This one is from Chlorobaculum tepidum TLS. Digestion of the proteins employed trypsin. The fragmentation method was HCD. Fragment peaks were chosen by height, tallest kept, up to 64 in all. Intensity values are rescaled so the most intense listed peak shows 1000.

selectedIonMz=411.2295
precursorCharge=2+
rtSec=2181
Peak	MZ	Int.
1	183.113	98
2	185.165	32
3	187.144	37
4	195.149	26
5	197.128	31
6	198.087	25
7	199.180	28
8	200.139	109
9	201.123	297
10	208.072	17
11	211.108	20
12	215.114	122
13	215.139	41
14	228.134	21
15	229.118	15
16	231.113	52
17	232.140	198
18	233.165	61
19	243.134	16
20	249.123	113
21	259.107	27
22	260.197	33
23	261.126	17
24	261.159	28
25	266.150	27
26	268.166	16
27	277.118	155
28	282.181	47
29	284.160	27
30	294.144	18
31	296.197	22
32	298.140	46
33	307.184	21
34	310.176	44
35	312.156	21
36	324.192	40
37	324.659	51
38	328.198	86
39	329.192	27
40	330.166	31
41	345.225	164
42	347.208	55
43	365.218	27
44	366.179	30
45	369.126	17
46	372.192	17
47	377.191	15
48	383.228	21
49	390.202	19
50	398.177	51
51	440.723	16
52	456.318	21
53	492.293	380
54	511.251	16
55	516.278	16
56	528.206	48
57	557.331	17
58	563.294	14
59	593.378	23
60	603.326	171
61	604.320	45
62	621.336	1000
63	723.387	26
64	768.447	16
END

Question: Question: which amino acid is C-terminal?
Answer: Arginine, i.e. R.

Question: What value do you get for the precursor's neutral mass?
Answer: Take the m/z, subtract 1.00728, multiply what remains by 2, and you get 820.444 Da.

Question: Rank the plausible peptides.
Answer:
- SIEFIGR (95%)

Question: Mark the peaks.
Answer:
183.113  b2-18
201.123  b2
215.114  y2-17
215.139  internal-IE-28
232.140  y2
233.165  internal-FI-28
243.134  internal-IE
249.123  internal-EF-28
259.107  internal-EF-18
261.159  internal-FI
277.118  internal-EF
312.156  b3-18
328.198  y3-17
330.166  b3
345.225  y3
372.192  internal-IEF-18
390.202  internal-IEF
492.293  y4
603.326  y5-18
621.336  y5

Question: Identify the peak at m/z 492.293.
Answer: m/z 492.293 is y4: the last 4 residues (FIGR), charge 1+.